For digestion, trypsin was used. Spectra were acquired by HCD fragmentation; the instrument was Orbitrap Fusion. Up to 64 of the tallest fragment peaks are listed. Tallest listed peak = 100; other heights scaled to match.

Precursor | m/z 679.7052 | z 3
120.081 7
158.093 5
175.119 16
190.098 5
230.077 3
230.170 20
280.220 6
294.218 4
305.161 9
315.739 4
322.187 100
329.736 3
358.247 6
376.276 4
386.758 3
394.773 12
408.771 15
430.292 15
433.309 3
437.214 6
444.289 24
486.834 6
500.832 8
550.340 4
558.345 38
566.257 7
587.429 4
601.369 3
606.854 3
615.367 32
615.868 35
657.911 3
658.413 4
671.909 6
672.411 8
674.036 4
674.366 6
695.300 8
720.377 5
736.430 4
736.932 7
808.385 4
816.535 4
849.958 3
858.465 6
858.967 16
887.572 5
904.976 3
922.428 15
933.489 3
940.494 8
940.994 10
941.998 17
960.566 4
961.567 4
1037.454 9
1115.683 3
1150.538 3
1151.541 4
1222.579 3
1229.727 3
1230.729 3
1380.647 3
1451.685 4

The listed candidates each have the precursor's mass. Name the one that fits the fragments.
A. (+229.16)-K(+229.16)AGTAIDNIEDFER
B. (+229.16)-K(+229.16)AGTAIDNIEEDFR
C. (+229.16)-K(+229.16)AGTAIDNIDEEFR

Answer: B

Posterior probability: 0.99
Peak annotations: 175.119 -> y1+, 322.187 -> y2+, 437.214 -> y3+, 566.257 -> y4+, 695.300 -> y5+, 808.385 -> y6+, 922.428 -> y7+, 1037.454 -> y8+, 1150.538 -> y9+, 587.429 -> b1+, 294.218 -> b1++, 329.736 -> b2++, 358.247 -> b3++, 816.535 -> b4+, 408.771 -> b4++, 887.572 -> b5+, 444.289 -> b5++, 500.832 -> b6++, 1115.683 -> b7+, 558.345 -> b7++, 1229.727 -> b8+, 615.367 -> b8++, 671.909 -> b9++, 736.430 -> b10++, 858.465 -> b12++, 158.093 -> y1-NH3+, 305.161 -> y2-NH3+, 606.854 -> b8-NH3++, 849.958 -> b12-NH3++, 674.036 -> precursor-NH3+++, 230.077 -> internal-DN, 120.081 -> imm(F), 230.170 -> intact tag, 615.868 -> b8++ isotope, 672.411 -> b9++ isotope, 674.366 -> precursor-NH3+++ isotope, 736.932 -> b10++ isotope, 1151.541 -> y9+ isotope, 1230.729 -> b8+ isotope